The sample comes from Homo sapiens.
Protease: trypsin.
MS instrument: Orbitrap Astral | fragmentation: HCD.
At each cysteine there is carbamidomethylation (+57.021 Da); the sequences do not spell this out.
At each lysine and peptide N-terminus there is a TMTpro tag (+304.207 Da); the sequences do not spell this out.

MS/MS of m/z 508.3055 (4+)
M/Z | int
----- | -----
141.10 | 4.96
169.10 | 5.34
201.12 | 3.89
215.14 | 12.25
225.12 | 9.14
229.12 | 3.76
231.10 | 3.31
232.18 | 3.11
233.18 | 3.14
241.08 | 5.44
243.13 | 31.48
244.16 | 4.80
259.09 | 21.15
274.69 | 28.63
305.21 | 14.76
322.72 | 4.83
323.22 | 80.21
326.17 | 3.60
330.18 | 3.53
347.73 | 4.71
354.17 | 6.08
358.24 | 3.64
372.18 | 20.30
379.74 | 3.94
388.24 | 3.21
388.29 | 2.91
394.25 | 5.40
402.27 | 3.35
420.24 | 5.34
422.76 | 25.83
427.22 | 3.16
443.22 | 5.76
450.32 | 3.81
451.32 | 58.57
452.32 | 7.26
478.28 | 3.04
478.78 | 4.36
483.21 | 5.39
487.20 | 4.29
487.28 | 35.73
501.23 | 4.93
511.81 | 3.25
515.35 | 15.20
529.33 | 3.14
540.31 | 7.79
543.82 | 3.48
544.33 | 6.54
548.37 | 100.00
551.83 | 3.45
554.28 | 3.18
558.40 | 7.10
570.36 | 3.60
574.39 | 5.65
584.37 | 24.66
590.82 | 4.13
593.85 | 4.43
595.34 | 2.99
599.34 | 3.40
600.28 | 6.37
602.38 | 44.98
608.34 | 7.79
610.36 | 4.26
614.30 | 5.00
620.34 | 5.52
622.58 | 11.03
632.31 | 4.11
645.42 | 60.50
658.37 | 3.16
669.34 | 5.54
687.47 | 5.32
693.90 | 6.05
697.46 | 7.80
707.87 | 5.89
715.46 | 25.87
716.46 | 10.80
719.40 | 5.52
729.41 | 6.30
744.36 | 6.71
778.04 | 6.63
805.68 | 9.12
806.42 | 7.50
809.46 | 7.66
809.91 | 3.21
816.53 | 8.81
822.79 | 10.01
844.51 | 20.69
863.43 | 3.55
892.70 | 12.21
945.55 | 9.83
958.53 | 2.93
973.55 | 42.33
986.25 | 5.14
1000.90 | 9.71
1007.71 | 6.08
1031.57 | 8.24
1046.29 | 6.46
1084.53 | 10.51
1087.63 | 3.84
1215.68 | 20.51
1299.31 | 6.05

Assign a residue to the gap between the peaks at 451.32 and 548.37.
The separation is 97.05, consistent with proline (P) at residue mass 97.05.

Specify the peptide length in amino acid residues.
Peptide length = 13 residues.

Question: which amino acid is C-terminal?
Residue: lysine (K).

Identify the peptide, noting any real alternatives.
PLSIEEIEVAPPK
ID confidence: secure, 99%

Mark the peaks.
141.10 internal AP-CO, 169.10 internal AP, 201.12 internal LS, 215.14 internal IE-CO, 225.12 internal IE-H2O, 229.12 internal EV, 241.08 internal EE-H2O, 243.13 internal IE, 259.09 internal EE, 274.69 y2(2+), 305.21 tag ion, 323.22 y3(2+), 354.17 internal IEE-H2O, 372.18 internal IEE, 402.27 b1, 451.32 y1, 515.35 b2, 529.33 y7(2+), 548.37 y2, 574.39 a3, 584.37 b3-H2O, 593.85 y8(2+), 602.38 b3, 645.42 y3, 658.37 y9(2+), 687.47 a4, 697.46 b4-H2O, 715.46 b4, 716.46 y4, 844.51 b5, 945.55 a6, 973.55 b6, 1215.68 b8

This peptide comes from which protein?
Alcohol dehydrogenase class-3 (ADH5, P11766), residues 19 to 31.

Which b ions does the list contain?
b1, b2, b3, b4, b5, b6 and b8.

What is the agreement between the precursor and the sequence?
m/z calculated: 508.3062. Resulting error: -1.3 ppm.

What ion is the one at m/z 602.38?
Identity of m/z 602.38: b3 - the first 3 residues (PLS), charge 1+.